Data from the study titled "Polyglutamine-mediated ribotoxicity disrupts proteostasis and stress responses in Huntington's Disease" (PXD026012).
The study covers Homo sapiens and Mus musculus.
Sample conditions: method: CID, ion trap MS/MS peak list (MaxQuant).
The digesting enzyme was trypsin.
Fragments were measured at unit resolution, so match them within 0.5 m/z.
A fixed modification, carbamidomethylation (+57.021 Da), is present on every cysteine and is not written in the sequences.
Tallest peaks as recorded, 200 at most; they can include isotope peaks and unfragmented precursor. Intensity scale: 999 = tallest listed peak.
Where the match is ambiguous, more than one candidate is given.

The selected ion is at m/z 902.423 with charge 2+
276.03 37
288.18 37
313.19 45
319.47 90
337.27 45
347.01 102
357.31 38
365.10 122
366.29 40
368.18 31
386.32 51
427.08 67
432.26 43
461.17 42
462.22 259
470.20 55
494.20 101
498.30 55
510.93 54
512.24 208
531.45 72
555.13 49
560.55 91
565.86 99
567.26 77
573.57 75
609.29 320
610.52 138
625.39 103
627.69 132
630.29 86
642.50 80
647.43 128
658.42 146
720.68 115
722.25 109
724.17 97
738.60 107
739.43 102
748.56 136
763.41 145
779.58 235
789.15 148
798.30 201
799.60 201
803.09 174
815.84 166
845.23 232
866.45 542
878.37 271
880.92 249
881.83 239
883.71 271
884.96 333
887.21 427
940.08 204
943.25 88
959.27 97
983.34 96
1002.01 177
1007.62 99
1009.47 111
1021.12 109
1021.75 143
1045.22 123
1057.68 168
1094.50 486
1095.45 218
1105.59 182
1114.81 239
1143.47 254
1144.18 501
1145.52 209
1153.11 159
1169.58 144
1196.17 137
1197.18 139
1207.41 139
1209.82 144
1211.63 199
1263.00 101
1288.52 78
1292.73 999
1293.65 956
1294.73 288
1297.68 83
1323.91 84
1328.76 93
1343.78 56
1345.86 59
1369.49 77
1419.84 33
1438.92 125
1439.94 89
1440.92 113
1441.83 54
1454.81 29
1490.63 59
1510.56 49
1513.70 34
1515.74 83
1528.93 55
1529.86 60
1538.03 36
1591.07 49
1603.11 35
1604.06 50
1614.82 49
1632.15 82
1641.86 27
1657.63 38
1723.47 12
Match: (carb)-GTYFPTWEGLFWEK
Probability correct: 75%
Other candidates: something else (confidence 25%)
Peak annotations: y2 at 276.03; a3 at 337.27; b3 at 365.10; b3 iso1 at 366.29; y3 at 462.22; b4-18 at 494.20; b4 at 512.24; y4 or b5 at 609.29; b7-18 at 878.37; y8 at 1094.50; y8 iso1 at 1095.45; y10 at 1292.73; y10 iso1 at 1293.65; b12-18 at 1510.56; b13 at 1657.63